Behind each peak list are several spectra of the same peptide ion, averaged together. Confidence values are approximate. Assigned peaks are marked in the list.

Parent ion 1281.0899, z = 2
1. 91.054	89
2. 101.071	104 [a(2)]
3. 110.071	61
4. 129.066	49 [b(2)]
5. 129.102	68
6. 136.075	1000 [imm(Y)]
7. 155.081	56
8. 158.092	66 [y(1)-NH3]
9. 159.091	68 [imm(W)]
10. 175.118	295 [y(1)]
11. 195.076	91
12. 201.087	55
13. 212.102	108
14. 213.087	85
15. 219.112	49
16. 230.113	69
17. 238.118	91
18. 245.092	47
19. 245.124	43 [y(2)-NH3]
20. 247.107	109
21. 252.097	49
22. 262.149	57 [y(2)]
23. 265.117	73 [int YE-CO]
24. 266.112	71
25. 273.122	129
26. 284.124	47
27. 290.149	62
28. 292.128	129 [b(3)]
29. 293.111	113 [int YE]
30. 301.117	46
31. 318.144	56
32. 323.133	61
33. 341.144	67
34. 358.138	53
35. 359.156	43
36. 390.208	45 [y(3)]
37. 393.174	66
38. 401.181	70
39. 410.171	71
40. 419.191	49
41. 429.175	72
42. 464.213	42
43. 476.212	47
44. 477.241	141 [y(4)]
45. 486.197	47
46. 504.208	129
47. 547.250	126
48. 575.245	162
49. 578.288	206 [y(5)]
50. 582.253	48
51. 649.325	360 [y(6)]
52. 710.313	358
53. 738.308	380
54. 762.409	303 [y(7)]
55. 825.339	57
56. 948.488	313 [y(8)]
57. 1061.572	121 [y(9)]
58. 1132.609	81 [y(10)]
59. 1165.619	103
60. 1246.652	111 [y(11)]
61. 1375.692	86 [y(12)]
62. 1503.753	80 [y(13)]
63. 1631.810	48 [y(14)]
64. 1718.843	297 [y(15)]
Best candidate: GAYEM(+57.02)AYSQQENALWIATSQSR, probability 80% / GAYE(+57.02)MAYSQQENALWIATSQSR, probability 10% / GAYEM(+57.02)AYSQQENALWLATSQSR, probability 5%

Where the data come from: Taxonomy: Escherichia coli. Fragmentation technique: HCD.